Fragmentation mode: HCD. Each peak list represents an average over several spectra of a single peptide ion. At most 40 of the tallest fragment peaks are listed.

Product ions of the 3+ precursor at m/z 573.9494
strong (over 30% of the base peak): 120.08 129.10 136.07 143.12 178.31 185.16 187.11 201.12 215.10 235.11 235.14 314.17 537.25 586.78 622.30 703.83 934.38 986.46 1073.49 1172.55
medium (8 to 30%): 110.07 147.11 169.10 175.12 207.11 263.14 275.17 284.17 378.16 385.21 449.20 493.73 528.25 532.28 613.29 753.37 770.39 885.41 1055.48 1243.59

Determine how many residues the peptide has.
15 amino acid residues.

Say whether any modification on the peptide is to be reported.
No.

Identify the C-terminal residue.
K, that is, lysine.

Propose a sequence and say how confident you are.
VDVYAVSTDTHFTHK (99%)

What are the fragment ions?
110.07 (H immonium), 120.08 (F immonium), 129.10 (y1-H2O), 136.07 (Y immonium), 147.11 (y1), 187.11 (a2), 207.11 (internal YA-CO), 215.10 (b2), 235.11 (internal YA), 235.14 (internal VY-CO), 263.14 (internal VY), 284.17 (y2), 314.17 (b3), 378.16 (internal DVY), 385.21 (y3), 449.20 (internal DVYA), 493.73 (y8 2+), 528.25 (y9-H2O 2+), 532.28 (y4), 537.25 (y9 2+), 586.78 (y10 2+), 613.29 (y11-H2O 2+), 622.30 (y11 2+), 703.83 (y12 2+), 753.37 (y13 2+), 770.39 (y6), 885.41 (y7), 986.46 (y8), 1055.48 (y9-H2O), 1073.49 (y9), 1172.55 (y10), 1243.59 (y11)

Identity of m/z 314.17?
Assignment for m/z 314.17: b3, i.e. the first 3 residues (VDV), charge 1+.